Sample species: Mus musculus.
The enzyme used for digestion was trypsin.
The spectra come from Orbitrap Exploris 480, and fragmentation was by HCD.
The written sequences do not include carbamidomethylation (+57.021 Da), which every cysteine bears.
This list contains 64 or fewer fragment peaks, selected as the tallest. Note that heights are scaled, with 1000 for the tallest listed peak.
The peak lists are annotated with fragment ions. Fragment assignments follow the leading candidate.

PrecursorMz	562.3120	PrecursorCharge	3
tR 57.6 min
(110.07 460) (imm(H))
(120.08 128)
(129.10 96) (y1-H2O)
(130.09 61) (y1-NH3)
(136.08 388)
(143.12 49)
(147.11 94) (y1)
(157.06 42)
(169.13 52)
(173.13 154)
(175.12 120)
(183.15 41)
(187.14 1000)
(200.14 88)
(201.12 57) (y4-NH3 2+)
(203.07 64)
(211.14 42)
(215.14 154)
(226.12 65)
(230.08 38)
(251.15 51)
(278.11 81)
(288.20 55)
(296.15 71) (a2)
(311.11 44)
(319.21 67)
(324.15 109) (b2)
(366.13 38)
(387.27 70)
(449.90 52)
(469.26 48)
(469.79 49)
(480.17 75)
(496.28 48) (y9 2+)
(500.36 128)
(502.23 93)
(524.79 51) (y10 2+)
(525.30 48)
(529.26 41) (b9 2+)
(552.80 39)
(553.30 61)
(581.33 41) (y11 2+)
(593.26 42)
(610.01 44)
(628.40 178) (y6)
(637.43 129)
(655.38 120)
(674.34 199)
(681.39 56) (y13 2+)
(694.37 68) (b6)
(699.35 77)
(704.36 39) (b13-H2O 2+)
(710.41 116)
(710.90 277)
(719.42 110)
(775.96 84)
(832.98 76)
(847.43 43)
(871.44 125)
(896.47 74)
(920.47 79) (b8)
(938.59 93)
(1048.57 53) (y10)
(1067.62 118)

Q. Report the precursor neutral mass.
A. 1683.914 Da = 3 × (m/z − 1.00728).

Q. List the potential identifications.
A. HWSLLGPEHPLASLK
How sure: 99%

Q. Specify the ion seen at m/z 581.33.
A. Identity of m/z 581.33: y11 2+ - the last 11 residues (LGPEHPLASLK), charge 2+.

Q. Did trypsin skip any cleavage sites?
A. No site was missed.

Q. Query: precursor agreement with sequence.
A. Calculation gives m/z 562.3105, hence an error of +2.7 ppm.

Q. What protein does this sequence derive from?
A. Constitutive coactivator of PPAR-gamma-like protein 1 (FAM120A, Q6A0A9), residues 254 to 268 (not unique: other genes encoding it, 1).